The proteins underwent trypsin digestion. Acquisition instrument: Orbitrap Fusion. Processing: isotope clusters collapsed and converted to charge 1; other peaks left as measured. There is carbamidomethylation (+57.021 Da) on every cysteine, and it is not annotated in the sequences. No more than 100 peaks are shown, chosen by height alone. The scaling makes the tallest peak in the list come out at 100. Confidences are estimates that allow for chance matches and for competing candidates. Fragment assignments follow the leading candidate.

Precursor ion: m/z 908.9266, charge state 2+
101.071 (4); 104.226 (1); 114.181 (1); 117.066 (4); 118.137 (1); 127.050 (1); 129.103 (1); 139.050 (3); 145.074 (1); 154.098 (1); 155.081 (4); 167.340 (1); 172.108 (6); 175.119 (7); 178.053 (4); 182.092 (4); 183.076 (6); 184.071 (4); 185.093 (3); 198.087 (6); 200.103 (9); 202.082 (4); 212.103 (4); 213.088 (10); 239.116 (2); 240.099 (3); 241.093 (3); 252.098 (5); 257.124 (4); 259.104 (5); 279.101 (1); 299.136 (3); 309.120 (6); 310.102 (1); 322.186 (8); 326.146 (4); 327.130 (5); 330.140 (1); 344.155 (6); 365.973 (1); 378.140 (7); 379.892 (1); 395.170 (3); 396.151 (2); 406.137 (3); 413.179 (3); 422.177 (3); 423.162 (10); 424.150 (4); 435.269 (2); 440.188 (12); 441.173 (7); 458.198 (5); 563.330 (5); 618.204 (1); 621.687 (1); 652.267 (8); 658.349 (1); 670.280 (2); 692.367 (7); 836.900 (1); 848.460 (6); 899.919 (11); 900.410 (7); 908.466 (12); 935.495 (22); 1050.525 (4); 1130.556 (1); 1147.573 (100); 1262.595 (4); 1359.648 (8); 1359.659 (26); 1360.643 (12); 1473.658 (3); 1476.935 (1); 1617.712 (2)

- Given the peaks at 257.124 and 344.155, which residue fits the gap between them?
  The match is serine (S): gap 87.031, residue mass 87.032.

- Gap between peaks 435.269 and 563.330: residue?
  Between the peaks lies a gap of 128.061, matching glutamine (Q), for which the residue mass is 128.059.

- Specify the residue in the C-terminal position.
  R, that is, arginine.

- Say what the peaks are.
  y1 = 175.119 | y2 = 322.186 | y3 = 435.269 | y4 = 563.330 | y5 = 692.367 | y7 = 848.460 | y8 = 935.495 | y9 = 1050.525 | y10 = 1147.573 | y11 = 1262.595 | y12 = 1359.659 | b2 = 200.103 | b3 = 257.124 | b4 = 344.155 | b5 = 458.198 | b7 = 670.280 | y10-NH3 = 1130.556 | b2-H2O = 182.092 | b2-NH3 = 183.076 | b3-H2O = 239.116 | b3-NH3 = 240.099 | b4-H2O = 326.146 | b4-NH3 = 327.130 | b5-H2O = 440.188 | b5-NH3 = 441.173 | b7-H2O = 652.267 | a1 = 101.071 | a2 = 172.108 | p-H2O 2+ = 899.919 | int. SN-H2O = 184.071 | int. PD-CO = 185.093 | int. SN = 202.082 | int. NP = 212.103 | int. PD = 213.088 | int. GSN-H2O = 241.093 | int. GSN = 259.104 | int. SNP = 299.136 | int. AGSN = 330.140

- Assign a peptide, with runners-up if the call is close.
  QAGSNPDPDSGVEQIFR (prob. 0.99)

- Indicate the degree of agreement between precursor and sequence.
  The calculated m/z equals 908.9267; accordingly, the error equals -0.1 ppm.

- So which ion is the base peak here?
  m/z 1147.573 represents y10, namely the last 10 residues (PDSGVEQIFR), charge 1+.

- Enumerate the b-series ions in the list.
  b2, b3, b4, b5 and b7.